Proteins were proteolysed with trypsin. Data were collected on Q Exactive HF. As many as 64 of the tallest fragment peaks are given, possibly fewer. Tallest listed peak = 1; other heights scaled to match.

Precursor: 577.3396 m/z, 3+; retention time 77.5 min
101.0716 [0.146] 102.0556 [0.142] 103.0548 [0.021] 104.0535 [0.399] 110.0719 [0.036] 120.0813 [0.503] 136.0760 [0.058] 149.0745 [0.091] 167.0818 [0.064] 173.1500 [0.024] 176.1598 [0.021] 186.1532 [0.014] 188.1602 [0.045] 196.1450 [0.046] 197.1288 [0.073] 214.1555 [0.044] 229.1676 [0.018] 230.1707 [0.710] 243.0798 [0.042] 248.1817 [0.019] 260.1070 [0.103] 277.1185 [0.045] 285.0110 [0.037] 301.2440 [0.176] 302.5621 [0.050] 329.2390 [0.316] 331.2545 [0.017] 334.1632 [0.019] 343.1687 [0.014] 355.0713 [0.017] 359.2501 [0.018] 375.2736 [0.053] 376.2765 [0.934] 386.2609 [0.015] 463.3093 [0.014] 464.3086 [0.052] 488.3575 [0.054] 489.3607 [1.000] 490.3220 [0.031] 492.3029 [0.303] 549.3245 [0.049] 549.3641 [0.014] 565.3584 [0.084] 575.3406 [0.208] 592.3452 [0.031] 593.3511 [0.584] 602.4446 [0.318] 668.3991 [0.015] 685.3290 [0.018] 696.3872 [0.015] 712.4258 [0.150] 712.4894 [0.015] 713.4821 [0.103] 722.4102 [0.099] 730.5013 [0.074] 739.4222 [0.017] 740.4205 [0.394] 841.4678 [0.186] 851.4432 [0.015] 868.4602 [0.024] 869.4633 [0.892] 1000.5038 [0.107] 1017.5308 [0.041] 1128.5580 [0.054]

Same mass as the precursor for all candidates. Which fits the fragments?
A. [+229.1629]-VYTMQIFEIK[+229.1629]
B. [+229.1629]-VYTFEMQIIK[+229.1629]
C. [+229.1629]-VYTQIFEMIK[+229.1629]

Chosen: B ([+229.1629]-VYTFEMQIIK[+229.1629]). Matches among the b and y ions: 5 for A, 11 for B and 5 for C.

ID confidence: 0.99
Peak identities:
y1 376.2765
y2 489.3607
y3 602.4446
y4 730.5013
b1 329.2390
b2 492.3029
b3 593.3511
b4 740.4205
b5 869.4633
b6 1000.5038
b7 1128.5580
y1-NH3 359.2501
y4-H2O 712.4894
y4-NH3 713.4821
b3-H2O 575.3406
b4-H2O 722.4102
a1 301.2440
a2 464.3086
a3 565.3584
a4 712.4258
a5 841.4678
internal MQ 260.1070
internal FE 277.1185
imm(Q) 101.0716
imm(E) 102.0556
imm(M) 104.0535
imm(F) 120.0813
imm(Y) 136.0760
intact tag 230.1707